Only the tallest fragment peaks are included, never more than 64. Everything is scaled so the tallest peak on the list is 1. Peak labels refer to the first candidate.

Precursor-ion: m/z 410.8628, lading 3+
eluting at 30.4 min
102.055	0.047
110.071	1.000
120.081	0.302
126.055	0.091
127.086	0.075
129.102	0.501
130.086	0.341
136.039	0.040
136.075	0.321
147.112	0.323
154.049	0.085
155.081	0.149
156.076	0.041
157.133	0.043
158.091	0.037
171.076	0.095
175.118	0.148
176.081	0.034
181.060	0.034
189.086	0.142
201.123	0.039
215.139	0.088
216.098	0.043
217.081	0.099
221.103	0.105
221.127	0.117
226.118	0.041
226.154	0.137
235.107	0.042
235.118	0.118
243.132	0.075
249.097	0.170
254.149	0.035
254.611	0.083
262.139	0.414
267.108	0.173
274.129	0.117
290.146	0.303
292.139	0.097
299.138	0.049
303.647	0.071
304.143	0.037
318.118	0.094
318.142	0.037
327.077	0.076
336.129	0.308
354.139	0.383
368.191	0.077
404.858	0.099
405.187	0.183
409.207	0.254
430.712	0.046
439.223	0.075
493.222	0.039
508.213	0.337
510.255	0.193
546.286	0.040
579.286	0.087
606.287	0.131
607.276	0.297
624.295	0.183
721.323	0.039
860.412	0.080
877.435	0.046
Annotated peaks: y1 +K (147.112) | y2 +D (262.139) | y3 +F (409.207) | y4 +T (510.255) | y5 +N (624.295) | y8 +PGV (877.435) | y8++ (439.223) | b2 +SE (217.081) | b3 +H (354.139) | b5 +PG (508.213) | b5++ (254.611) | b6 +V (607.276) | b6++ (304.143) | b7 +N (721.323) | y1-H2O (129.102) | y1-NH3 (130.086) | y5-H2O (606.287) | y5-H2O++ (303.647) | y8-NH3 (860.412) | y8-NH3++ (430.712) | b3-H2O (336.129) | a2 (189.086) | a6 (579.286) | parent-H2O+++ (404.858) | parent-NH3+++ (405.187) | PG-CO internal (127.086) | PG internal (155.081) | NT internal (216.098) | HP internal (235.118) | EH-H2O internal (249.097) | PGV internal (254.149) | EH internal (267.108) | HPG internal (292.139) | PGVN internal (368.191) | Imm-E (102.055) | Imm-H (110.071) | Imm-F (120.081)
Assignment: SEHPGVNTFDK
Estimated confidence: 0.99
PTMs: none | Molecular formula: C53H79N15O19 | Calculated monoisotopic mass: 1229.5677 Da | Mass error: -0.9 ppm | Explained intensity: 75% | Bonds covered: 8 of 10 | Species: Brugia malayi | Precursor neutral mass: 1229.567 Da | Order not shown by the fragments: S1-E2, P4-G5

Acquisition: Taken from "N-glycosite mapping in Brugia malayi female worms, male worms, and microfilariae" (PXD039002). Taxon: Brugia malayi. Conditions of this sample: material: whole worms; time: adult female; treatment: PNGase F deglycosylation in 18O water; extract: total tryptic peptides (no enrichment). Proteolysis: trypsin. MS instrument: Q Exactive | fragmentation: HCD.